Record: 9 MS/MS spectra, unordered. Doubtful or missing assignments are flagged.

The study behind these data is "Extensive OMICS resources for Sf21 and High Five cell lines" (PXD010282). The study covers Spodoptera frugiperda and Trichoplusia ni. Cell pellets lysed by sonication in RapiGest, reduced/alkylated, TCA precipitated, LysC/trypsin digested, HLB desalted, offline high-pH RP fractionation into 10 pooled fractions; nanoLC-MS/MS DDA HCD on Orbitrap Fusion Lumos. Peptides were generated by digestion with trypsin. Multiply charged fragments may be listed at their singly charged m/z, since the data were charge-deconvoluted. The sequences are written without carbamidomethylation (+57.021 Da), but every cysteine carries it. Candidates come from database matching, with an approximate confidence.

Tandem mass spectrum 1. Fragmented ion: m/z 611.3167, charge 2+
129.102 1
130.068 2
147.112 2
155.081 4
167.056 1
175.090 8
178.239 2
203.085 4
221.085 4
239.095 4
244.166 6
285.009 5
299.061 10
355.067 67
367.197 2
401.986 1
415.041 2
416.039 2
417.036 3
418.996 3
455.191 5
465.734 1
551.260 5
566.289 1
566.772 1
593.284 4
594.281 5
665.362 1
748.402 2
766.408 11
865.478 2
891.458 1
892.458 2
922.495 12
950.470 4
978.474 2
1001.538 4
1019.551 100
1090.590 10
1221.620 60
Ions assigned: none
Proposed peptide: no peptide assigned

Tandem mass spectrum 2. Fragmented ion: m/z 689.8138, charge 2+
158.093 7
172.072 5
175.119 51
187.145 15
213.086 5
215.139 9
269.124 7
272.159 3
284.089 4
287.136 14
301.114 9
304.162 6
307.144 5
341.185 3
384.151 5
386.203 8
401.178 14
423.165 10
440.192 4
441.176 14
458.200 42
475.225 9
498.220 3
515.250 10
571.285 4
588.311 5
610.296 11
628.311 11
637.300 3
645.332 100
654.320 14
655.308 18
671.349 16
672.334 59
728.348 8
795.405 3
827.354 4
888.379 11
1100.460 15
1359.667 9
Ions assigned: none
Proposed peptide: no confident match

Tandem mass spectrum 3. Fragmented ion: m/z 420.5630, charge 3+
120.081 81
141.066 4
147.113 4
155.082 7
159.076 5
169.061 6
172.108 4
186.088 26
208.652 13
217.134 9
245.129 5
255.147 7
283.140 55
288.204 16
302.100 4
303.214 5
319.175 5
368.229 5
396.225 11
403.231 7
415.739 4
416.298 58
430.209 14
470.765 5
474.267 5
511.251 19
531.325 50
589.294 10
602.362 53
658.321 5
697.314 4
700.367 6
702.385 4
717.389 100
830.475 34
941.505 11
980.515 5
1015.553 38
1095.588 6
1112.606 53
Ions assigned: 474.267 y4, 602.362 y5 +K, 830.475 y7 +DI, 415.739 y7++, 430.209 b3 +WKD, 658.321 b5 +DI
Proposed peptide: WKDDIKEVAR, probability 50%; alternatively anything else, probability 50%

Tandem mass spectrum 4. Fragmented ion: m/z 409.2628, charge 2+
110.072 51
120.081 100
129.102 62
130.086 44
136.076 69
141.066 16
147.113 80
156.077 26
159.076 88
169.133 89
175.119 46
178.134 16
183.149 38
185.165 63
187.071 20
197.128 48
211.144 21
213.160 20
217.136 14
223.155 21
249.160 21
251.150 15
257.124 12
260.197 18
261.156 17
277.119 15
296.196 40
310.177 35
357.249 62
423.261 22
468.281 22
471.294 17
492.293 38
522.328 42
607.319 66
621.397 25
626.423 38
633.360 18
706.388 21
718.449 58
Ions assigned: 147.113 y1 +K, 310.177 y2 +Y, 423.261 y3 +L, 522.328 y4 +V, 621.397 y5 +V, 718.449 y6 +P, 197.128 b2 +VP, 296.196 b3 +V, 129.102 y1-H2O, 130.086 y1-NH3, 169.133 a2, 136.076 imm(Y)
Proposed peptide: VPVVLYK, probability 95%
Modified residues: none; Chemical formula: C41H68N8O9; Protein match: Targeting protein for Xklp2 (LOC118264619, A0A9R0EH65); Residues: 364-370; Order taken from the database: none

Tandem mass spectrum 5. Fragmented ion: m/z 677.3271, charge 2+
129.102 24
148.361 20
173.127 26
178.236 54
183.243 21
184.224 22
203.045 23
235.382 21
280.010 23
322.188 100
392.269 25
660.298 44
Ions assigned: 322.188 y2 +FR, 660.298 b5
Proposed peptide: AYYVYDKEFR, probability 35%; alternatively anything else, probability 65%

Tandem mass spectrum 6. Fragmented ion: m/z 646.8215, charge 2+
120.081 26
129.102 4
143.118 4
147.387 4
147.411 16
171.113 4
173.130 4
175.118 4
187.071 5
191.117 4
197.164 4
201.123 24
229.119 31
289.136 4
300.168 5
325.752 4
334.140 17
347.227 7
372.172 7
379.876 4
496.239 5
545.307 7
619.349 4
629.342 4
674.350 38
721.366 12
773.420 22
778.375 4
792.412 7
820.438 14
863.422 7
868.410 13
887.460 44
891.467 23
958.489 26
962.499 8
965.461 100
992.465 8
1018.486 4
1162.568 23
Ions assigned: none
Proposed peptide: unknown

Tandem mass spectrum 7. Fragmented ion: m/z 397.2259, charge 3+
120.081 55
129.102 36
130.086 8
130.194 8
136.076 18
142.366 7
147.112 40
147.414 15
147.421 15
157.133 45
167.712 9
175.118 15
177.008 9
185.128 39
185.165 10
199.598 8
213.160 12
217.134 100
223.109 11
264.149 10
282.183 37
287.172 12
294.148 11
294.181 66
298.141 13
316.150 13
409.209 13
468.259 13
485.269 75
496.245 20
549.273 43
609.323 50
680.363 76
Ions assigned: none
Proposed peptide: none found

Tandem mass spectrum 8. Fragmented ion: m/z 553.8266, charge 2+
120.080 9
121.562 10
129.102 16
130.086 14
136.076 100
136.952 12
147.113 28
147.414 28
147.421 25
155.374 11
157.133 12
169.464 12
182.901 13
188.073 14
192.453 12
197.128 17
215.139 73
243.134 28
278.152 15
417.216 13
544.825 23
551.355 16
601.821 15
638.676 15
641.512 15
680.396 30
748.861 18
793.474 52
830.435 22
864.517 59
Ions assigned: 147.113 y1 +K, 551.355 y4 +LYK, 680.396 y5 +E, 793.474 y6 +I, 864.517 y7 +A, 243.134 b2 +EL, 129.102 y1-H2O, 130.086 y1-NH3, 215.139 a2, 544.825 precursor-H2O++, 136.076 imm(Y)
Proposed peptide: ELAIELYKK, probability 95%
Modified residues: none; Chemical formula: C52H87N11O15; Order taken from the database: E1-L2, L6-K8

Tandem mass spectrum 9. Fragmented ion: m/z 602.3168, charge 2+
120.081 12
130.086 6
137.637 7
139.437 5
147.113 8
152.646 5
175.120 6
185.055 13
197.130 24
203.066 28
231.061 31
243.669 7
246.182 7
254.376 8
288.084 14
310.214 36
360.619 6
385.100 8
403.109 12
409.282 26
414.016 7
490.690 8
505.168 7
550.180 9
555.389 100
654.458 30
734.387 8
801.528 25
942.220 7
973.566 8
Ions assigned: none
Proposed peptide: unassigned